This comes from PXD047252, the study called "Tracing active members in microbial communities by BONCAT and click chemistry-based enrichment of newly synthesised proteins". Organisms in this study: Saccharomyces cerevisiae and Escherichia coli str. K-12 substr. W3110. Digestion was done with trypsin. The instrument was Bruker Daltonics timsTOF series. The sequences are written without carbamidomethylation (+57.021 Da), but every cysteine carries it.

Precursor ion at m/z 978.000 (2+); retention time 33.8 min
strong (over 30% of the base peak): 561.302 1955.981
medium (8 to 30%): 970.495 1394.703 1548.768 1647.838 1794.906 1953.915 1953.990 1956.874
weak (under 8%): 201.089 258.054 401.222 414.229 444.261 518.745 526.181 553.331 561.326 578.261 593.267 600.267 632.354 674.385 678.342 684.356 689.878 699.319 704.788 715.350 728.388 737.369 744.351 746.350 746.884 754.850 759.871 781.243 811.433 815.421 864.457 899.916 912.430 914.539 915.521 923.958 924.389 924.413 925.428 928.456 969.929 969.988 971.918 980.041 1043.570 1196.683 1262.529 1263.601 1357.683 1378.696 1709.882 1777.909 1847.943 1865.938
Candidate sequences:
  VQSGIHGNATQTSIPGVFAA [0.90]
Molecular formula: C85H135N25O28
Calculated monoisotopic mass: 1953.9908 Da
Bond coverage: 7 of 19
Observed mass: 1953.985 Da
Peptide ends: one end was not made by the enzyme
Residues the ladder does not order: Q2-S13, P15-G16
Annotated peaks: 561.302 -> y6; 674.385 -> y7; 928.456 -> y19(2+); 1394.703 -> b14; 1548.768 -> b16; 1647.838 -> b17; 1794.906 -> b18; 1865.938 -> b19; 1263.601 -> b13-H2O; 737.369 -> b15-H2O(2+); 815.421 -> b17-H2O(2+); 1847.943 -> b19-H2O